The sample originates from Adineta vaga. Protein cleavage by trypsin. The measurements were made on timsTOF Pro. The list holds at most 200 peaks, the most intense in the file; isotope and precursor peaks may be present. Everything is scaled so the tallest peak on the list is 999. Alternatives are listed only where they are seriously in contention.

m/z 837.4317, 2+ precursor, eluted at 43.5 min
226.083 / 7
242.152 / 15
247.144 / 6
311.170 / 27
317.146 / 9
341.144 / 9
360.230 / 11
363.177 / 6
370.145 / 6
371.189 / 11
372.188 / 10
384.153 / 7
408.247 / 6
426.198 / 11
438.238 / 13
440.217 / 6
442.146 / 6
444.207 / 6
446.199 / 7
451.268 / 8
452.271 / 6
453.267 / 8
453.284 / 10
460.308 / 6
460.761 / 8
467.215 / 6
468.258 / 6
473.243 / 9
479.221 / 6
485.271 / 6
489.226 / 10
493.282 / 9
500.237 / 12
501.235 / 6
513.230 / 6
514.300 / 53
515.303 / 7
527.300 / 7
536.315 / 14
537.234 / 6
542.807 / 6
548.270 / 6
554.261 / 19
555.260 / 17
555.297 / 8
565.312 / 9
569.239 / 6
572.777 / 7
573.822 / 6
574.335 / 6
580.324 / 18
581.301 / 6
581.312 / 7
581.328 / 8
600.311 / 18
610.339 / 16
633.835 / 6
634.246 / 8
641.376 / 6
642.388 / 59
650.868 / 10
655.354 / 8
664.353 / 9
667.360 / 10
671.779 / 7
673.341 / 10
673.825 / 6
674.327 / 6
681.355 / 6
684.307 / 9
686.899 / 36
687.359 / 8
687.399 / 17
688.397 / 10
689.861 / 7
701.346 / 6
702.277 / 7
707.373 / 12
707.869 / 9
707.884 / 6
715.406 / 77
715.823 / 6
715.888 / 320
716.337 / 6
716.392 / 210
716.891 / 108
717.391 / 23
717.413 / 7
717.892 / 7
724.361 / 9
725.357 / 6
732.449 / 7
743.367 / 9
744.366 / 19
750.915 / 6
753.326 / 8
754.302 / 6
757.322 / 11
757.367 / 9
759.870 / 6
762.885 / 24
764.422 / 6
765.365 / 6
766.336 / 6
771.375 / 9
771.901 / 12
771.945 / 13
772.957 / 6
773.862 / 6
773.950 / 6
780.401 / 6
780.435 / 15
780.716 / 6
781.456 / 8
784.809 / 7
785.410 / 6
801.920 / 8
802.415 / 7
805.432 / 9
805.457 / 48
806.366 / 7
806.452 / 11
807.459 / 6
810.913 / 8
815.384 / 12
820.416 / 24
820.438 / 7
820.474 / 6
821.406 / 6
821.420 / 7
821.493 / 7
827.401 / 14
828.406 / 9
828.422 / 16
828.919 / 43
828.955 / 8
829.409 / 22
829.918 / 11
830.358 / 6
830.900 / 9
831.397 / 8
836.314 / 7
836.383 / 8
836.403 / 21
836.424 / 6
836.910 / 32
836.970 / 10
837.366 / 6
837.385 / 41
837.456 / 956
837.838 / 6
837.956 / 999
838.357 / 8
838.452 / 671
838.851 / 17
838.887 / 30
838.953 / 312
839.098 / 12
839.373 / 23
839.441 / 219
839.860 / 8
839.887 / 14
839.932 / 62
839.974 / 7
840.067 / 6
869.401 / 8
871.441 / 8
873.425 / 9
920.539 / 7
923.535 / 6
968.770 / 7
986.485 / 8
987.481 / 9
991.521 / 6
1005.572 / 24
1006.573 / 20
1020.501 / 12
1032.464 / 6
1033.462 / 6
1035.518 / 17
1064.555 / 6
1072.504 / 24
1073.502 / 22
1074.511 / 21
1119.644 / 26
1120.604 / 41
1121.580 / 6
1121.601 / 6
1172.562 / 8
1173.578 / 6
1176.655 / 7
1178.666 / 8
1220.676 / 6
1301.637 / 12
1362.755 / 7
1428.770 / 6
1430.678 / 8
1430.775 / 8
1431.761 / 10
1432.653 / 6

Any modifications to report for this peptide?
No, there is none to report.

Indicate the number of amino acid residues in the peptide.
14 residues in total.

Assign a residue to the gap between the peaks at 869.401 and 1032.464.
A difference of 163.063 is observed; it matches tyrosine (Y), residue mass 163.063.

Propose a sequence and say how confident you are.
NEPNVDSLYKPIER
Match confidence: 99%

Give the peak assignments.
b2-H2O	226.083
int(PNV)	311.170
b3	341.144
int(PNVD)	426.198
int(EPNV)	440.217
y7-NH3(2+)	451.268
int(PNVDS)	513.230
y4	514.300
y4+i	515.303
b5-NH3	537.234
b5	554.261
y10(2+)	610.339
y5	642.388
y11(2+)	667.360
y12-NH3(2+)	707.373
y12-NH3(2+)+i	707.869
y12(2+)	715.888
y12(2+)+i	716.392
y12(2+)+2i	716.891
y12(2+)+3i	717.391
y13-NH3(2+)	771.901
y13(2+)	780.401
y6	805.457
prec-H2O(2+)	828.422
prec-NH3(2+)	828.919
b8	869.401
y8	1005.572
y8+i	1006.573
b9	1032.464
b9+i	1033.462
y9	1120.604
y9+i	1121.601
y12	1430.775